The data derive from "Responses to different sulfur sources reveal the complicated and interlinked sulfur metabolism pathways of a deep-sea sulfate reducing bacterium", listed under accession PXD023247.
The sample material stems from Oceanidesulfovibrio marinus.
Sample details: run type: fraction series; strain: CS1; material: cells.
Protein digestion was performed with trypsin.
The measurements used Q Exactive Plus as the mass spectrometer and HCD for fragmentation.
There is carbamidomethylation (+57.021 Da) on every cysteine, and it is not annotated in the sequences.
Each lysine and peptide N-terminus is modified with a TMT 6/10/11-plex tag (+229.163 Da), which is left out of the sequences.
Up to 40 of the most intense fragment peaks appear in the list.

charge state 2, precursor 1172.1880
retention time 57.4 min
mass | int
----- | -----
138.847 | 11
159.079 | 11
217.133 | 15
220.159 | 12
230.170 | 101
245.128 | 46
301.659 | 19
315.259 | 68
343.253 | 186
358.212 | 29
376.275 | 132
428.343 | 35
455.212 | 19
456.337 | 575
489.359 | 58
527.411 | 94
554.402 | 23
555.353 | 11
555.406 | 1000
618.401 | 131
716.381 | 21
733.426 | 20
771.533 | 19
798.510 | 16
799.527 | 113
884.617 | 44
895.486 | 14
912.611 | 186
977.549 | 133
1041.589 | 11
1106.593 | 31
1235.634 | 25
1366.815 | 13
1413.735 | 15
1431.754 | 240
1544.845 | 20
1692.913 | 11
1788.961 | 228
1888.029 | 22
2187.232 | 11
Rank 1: LLVPFIPVEEPFDEIK
Probability: 99%
PTMs: only the fixed ones
Elemental formula: C108[13C]8H181N19[15N]2O29
Monoisotopic mass: 2342.3543 Da
Precursor error: +3.0 ppm
Share of listed intensity explained: 96%
Order not shown by the fragments: P4-F5, P7-V8, P11-F12
Labelled peaks: 555.406 -> b3, 456.337 -> b2, 1431.754 -> y10, 1788.961 -> y13, 912.611 -> b6, 343.253 -> b1, 977.549 -> y6, 376.275 -> y1, 618.401 -> y3, 799.527 -> b5, 230.170 -> intact tag, 527.411 -> a3, 315.259 -> a1, 489.359 -> y2, 245.128 -> PF internal, 884.617 -> a6, 428.343 -> a2, 1106.593 -> y7, 358.212 -> PFI internal, 1235.634 -> y8, 1888.029 -> y14, 716.381 -> y10²⁺, 733.426 -> y4, 1544.845 -> y11, 771.533 -> a5, 455.212 -> PVEE internal, 1413.735 -> y10-H2O, 217.133 -> PF-CO internal, 1366.815 -> b10